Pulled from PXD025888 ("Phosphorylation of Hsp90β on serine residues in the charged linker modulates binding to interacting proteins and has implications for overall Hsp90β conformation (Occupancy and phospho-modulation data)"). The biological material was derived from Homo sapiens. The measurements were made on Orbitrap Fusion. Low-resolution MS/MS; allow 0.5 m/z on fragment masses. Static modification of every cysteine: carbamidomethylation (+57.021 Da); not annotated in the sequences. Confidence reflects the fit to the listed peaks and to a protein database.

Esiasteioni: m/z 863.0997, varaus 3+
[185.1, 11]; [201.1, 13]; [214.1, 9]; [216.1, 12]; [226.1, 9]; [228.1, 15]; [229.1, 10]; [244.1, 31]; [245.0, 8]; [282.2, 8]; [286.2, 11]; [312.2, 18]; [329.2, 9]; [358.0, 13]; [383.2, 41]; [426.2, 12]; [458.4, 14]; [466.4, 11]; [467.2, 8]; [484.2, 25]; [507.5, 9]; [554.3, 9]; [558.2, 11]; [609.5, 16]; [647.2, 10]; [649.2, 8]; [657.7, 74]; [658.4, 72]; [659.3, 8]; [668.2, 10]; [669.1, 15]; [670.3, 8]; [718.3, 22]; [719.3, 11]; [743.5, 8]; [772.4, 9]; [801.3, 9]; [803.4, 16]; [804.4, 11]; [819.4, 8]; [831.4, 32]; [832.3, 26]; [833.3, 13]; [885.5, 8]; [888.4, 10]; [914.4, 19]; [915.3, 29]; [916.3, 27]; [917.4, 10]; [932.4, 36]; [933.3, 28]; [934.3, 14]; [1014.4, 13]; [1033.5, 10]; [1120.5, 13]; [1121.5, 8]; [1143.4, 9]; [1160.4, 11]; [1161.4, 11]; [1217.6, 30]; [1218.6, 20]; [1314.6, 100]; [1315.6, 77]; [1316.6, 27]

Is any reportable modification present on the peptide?
Yes, the following: a heavy SILAC label on K23.

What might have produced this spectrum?
NENPVDYTVQIPPSTTYAITPMK[Label:13C(6)15N(2)] - 99%

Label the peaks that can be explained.
1314.6 y12
1315.6 y12 isotope
657.7 y12++
383.2 y3
932.4 y8
831.4 y7
244.1 b2
1217.6 y11
915.3 b8-H2O or y8-NH3
484.2 y4
1218.6 y11 isotope
914.4 y8-H2O
609.5 y11++
669.1 b6
1014.4 b9-H2O
358.0 b3
1120.5 y10
216.1 a2
286.2 y2
1160.4 b10
668.2 y6
1033.5 y9
554.3 b5
226.1 b2-H2O
1143.4 b10-NH3
670.3 b6 isotope
1121.5 y10 isotope

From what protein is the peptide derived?
Interleukin enhancer-binding factor 3 (ILF3, Q12906), residues 349 to 371.

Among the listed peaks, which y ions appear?
y2, y3, y4, y6, y7, y8, y9, y10, y11 and y12.

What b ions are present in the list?
b2, b3, b5, b6 and b10.

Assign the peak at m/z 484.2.
Identity of m/z 484.2: y4 - the last 4 residues (TPMK), charge 1+.